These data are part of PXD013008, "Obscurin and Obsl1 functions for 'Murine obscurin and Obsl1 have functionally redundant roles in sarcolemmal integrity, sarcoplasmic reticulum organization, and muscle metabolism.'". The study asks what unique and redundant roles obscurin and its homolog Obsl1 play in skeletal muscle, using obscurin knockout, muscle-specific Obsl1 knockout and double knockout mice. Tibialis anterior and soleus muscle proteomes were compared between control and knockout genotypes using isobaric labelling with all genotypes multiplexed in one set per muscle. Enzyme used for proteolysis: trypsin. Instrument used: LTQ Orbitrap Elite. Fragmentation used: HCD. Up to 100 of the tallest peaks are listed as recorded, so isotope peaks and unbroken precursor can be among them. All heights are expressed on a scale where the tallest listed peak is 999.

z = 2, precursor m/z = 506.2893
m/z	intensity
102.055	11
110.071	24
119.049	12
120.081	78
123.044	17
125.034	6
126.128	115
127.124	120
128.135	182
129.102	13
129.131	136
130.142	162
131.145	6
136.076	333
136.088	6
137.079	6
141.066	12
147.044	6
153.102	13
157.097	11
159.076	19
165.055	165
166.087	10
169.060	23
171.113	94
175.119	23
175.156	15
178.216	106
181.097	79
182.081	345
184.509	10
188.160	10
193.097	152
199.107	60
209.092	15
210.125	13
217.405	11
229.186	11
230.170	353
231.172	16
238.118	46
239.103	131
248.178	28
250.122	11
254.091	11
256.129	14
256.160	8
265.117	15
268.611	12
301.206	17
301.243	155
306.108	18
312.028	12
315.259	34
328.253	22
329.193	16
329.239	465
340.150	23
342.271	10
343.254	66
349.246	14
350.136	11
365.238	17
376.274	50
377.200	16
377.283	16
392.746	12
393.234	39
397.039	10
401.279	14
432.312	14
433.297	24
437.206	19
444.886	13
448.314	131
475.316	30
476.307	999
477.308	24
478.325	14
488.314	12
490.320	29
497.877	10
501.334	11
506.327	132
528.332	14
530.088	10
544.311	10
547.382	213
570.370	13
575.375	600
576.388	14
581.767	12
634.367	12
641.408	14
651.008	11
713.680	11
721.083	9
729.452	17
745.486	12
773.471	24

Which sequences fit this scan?
  (+229.16)-VFVPTGY (prob. 95%)

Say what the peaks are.
182.081 y1+
239.103 y2+
340.150 y3+
437.206 y4+
329.239 b1+
476.307 b2+
575.375 b3+
773.471 b5+
301.243 a1+
448.314 a2+
547.382 a3+
745.486 a5+
141.066 int TG-H2O
159.076 int TG
171.113 int PT-CO
181.097 int PT-H2O
199.107 int PT
238.118 int PTG-H2O
256.129 int PTG
120.081 imm F
136.076 imm Y
230.170 cleaved tag
126.128 tag reporter
127.124 tag reporter
128.135 tag reporter
129.131 tag reporter
130.142 tag reporter
131.145 tag reporter
137.079 imm Y M+1
231.172 cleaved tag M+1
477.308 b2+ M+1

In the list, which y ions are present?
y1, y2, y3 and y4.